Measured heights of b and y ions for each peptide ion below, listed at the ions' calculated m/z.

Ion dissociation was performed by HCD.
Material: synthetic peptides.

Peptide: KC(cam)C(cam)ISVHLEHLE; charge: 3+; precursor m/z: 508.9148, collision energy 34
148.060 (rel. int. 100) [y1] 261.145 (rel. int. 86) [y2] 289.133 (rel. int. 15) [b2] 325.143 (rel. int. 14) [b5²⁺] 389.198 (rel. int. 53) [y6²⁺]
398.203 (rel. int. 36) [y3] 438.732 (rel. int. 4) [y7²⁺] 443.207 (rel. int. 40) [b7²⁺] 449.164 (rel. int. 8) [b3] 482.248 (rel. int. 7) [y8²⁺]
499.749 (rel. int. 14) [b8²⁺] 527.246 (rel. int. 15) [y4] 538.790 (rel. int. 4) [y9²⁺] 562.248 (rel. int. 8) [b4] 564.270 (rel. int. 48) [b9²⁺]
618.806 (rel. int. 60) [y10²⁺] 632.800 (rel. int. 64) [b10²⁺] 640.330 (rel. int. 23) [y5] 649.280 (rel. int. 10) [b5] 689.342 (rel. int. 3) [b11²⁺]
698.821 (rel. int. 19) [y11²⁺] 748.348 (rel. int. 18) [b6] 777.389 (rel. int. 21) [y6] 876.457 (rel. int. 4) [y7] 885.407 (rel. int. 5) [b7]
963.489 (rel. int. 12) [y8] 998.491 (rel. int. 5) [b8] 1076.573 (rel. int. 1) [y9] 1127.534 (rel. int. 5) [b9]

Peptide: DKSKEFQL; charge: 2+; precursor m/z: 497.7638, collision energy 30
132.102 (rel. int. 74) [y1] 244.129 (rel. int. 40) [b2] 260.160 (rel. int. 17) [y2] 331.161 (rel. int. 13) [b3] 368.187 (rel. int. 13) [b6²⁺]
407.229 (rel. int. 9) [y3] 432.217 (rel. int. 35) [b7²⁺] 440.250 (rel. int. 43) [y7²⁺] 459.256 (rel. int. 11) [b4] 536.271 (rel. int. 3) [y4]
588.299 (rel. int. 17) [b5] 664.366 (rel. int. 13) [y5] 735.367 (rel. int. 30) [b6] 751.398 (rel. int. 100) [y6] 863.426 (rel. int. 21) [b7]

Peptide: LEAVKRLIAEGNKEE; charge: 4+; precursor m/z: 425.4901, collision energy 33
148.060 (rel. int. 49) [y1] 243.134 (rel. int. 100) [b2] 260.124 (rel. int. 2) [y4²⁺] 277.103 (rel. int. 6) [y2] 314.171 (rel. int. 33) [b3]
349.221 (rel. int. 6) [b6²⁺] 405.198 (rel. int. 57) [y3] 405.763 (rel. int. 9) [b7²⁺] 413.239 (rel. int. 3) [b4] 462.305 (rel. int. 7) [b8²⁺]
462.596 (rel. int. 13) [y12³⁺] 486.275 (rel. int. 8) [y13³⁺] 497.824 (rel. int. 8) [b9²⁺] 519.241 (rel. int. 18) [y4] 529.290 (rel. int. 7) [y14³⁺]
562.345 (rel. int. 7) [b10²⁺] 576.262 (rel. int. 56) [y5] 590.856 (rel. int. 9) [b11²⁺] 643.857 (rel. int. 9) [y11²⁺] 647.878 (rel. int. 6) [b12²⁺]
693.391 (rel. int. 6) [y12²⁺] 697.436 (rel. int. 10) [b6] 705.305 (rel. int. 13) [y6] 776.342 (rel. int. 5) [y7] 810.520 (rel. int. 19) [b7]
923.604 (rel. int. 3) [b8]

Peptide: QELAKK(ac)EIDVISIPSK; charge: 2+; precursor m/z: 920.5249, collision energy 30
147.113 (rel. int. 8) [y1] 234.145 (rel. int. 8) [y2] 258.108 (rel. int. 12) [b2] 331.198 (rel. int. 100) [y3] 371.193 (rel. int. 9) [b3]
442.230 (rel. int. 2) [b4] 444.282 (rel. int. 8) [y4] 531.314 (rel. int. 11) [y5] 549.295 (rel. int. 4) [b9²⁺] 570.325 (rel. int. 2) [b5]
598.830 (rel. int. 4) [b10²⁺] 644.398 (rel. int. 4) [y6] 698.888 (rel. int. 2) [b12²⁺] 699.914 (rel. int. 2) [y12²⁺] 735.432 (rel. int. 5) [y13²⁺]
740.430 (rel. int. 5) [b6] 743.466 (rel. int. 4) [y7] 791.974 (rel. int. 4) [y14²⁺] 858.493 (rel. int. 5) [y8] 971.577 (rel. int. 4) [y9]
982.557 (rel. int. 3) [b8] 1100.620 (rel. int. 9) [y10] 1196.652 (rel. int. 4) [b10] 1270.725 (rel. int. 9) [y11] 1309.736 (rel. int. 4) [b11]
1396.768 (rel. int. 2) [b12] 1398.820 (rel. int. 5) [y12] 1469.857 (rel. int. 4) [y13] 1509.852 (rel. int. 4) [b13]

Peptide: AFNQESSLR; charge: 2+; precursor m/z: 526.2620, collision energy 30
175.119 (rel. int. 18) [y1] 219.113 (rel. int. 38) [b2] 288.203 (rel. int. 7) [y2] 333.156 (rel. int. 9) [b3] 360.188 (rel. int. 4) [y6²⁺]
375.235 (rel. int. 15) [y3] 417.209 (rel. int. 12) [y7²⁺] 461.214 (rel. int. 5) [b4] 462.267 (rel. int. 65) [y4] 490.743 (rel. int. 5) [y8²⁺]
591.310 (rel. int. 79) [y5] 719.368 (rel. int. 50) [y6] 833.411 (rel. int. 100) [y7]

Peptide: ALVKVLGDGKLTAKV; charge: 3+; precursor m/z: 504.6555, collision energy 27
118.086 (rel. int. 21) [y1] 185.128 (rel. int. 40) [b2] 246.181 (rel. int. 10) [y2] 266.179 (rel. int. 2) [y5²⁺] 284.197 (rel. int. 10) [b3]
317.218 (rel. int. 5) [y3] 330.226 (rel. int. 4) [y6²⁺] 358.737 (rel. int. 100) [y7²⁺] 398.750 (rel. int. 1) [b8²⁺] 412.292 (rel. int. 5) [b4]
416.250 (rel. int. 3) [y8²⁺] 418.266 (rel. int. 16) [y4] 444.761 (rel. int. 8) [y9²⁺] 491.308 (rel. int. 3) [b10²⁺] 501.303 (rel. int. 12) [y10²⁺]
511.360 (rel. int. 17) [b5] 531.350 (rel. int. 30) [y5] 547.850 (rel. int. 8) [b11²⁺] 550.837 (rel. int. 24) [y11²⁺] 598.374 (rel. int. 5) [b12²⁺]
614.885 (rel. int. 47) [y12²⁺] 624.444 (rel. int. 13) [b6] 633.893 (rel. int. 13) [b13²⁺] 659.445 (rel. int. 1) [y6] 664.419 (rel. int. 52) [y13²⁺]
681.466 (rel. int. 4) [b7] 697.940 (rel. int. 28) [b14²⁺] 716.466 (rel. int. 3) [y7] 720.961 (rel. int. 2) [y14²⁺] 796.493 (rel. int. 31) [b8]
853.514 (rel. int. 3) [b9] 888.515 (rel. int. 6) [y9] 981.609 (rel. int. 3) [b10] 1001.599 (rel. int. 4) [y10] 1100.667 (rel. int. 2) [y11]
1266.778 (rel. int. 1) [b13]